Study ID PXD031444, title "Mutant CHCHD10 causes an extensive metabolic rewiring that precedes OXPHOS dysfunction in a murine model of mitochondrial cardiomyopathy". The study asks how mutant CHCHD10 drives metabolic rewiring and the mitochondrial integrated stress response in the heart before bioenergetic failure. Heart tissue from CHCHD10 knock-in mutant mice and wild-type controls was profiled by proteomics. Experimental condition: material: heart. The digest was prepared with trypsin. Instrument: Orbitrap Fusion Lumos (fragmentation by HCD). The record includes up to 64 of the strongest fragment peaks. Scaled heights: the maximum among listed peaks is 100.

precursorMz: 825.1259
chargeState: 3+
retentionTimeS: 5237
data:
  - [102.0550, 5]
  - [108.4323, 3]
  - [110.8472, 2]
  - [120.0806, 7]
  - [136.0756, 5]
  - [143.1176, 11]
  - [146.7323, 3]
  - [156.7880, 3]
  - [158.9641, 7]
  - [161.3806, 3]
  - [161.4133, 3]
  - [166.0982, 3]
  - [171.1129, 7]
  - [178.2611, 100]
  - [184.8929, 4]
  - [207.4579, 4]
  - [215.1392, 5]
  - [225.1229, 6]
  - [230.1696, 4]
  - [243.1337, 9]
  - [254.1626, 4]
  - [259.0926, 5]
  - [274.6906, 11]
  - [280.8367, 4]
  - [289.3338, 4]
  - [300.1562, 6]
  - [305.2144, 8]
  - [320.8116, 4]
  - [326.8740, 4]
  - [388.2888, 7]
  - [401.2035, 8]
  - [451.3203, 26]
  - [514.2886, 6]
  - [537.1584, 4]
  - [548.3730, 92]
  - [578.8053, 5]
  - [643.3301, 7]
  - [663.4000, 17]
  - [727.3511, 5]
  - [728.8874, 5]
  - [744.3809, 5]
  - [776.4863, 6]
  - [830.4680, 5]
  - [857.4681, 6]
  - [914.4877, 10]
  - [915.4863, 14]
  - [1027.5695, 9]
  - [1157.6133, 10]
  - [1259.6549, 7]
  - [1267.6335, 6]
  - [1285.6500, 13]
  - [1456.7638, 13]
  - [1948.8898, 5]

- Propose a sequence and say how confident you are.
  1) RPFTQNLGLEELGIELDPK[TMTpro] (0.99)

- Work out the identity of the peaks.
  y1 +K[TMTpro] 451.3203
y2 +P 548.3730
y2++ 274.6906
y3 +D 663.4000
y4 +L 776.4863
b2 +RP 254.1626
b6 744.3809
b7 +L 857.4681
b8 +G 914.4877
b9 +L 1027.5695
b9++ 514.2886
b10++ +E 578.8053
b11 +E 1285.6500
b11++ 643.3301
b6-NH3 727.3511
b11-H2O 1267.6335
int(LG-CO) 143.1176
int(LG) 171.1129
int(LE-CO) 215.1392
int(LE-H2O) 225.1229
int(LE) 243.1337
int(EE) 259.0926
int(GLE) 300.1562
immonium E 102.0550
immonium F 120.0806
whole tag 305.2144

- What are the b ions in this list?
  b2, b6, b7, b8, b9, b10 and b11.